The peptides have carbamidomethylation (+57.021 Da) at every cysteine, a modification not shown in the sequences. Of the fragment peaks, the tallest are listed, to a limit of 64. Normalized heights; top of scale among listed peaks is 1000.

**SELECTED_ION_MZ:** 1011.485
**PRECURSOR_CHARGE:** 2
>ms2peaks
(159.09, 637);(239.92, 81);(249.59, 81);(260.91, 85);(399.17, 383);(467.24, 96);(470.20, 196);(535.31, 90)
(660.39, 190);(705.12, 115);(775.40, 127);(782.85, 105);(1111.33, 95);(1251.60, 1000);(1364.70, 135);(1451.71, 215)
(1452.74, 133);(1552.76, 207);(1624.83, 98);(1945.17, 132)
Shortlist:
1) DPWATSIDFVDDLGAIMR [0.90]
Formula: C90H136N22O29S
Theoretical neutral mass: 2020.9564 Da
Share of listed intensity explained: 74%
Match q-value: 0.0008
Species: Nematostella vectensis
Neutral mass: 2020.955 Da
Cleavage: one end was not made by the enzyme
Peak labels:
- y6, 660.39
- y7, 775.40
- y11, 1251.60
- y12, 1364.70
- y13, 1451.71
- y14, 1552.76
- b3, 399.17
- b4, 470.20
- immonium W, 159.09

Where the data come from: The sample was obtained from Nematostella vectensis. The peptides come from proteins digested with trypsin. What were the spectra measured on? Q Exactive. The peak lists were processed by MaxQuant, which moves fragments of known charge to their 1+ m/z.